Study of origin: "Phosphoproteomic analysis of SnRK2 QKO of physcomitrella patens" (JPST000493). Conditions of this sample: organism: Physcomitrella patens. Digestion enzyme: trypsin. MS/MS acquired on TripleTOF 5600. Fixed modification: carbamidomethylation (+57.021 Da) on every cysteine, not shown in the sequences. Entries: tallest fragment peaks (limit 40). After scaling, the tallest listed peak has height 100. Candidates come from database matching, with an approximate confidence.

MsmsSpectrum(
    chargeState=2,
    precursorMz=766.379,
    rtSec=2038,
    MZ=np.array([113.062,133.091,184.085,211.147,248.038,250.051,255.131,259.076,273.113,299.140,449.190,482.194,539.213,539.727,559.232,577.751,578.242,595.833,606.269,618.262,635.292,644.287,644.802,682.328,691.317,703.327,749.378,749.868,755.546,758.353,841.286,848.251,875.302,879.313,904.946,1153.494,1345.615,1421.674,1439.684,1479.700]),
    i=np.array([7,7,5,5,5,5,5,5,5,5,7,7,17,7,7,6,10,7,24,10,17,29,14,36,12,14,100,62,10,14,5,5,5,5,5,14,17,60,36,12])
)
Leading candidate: unidentified
Neutral mass: 1530.743 Da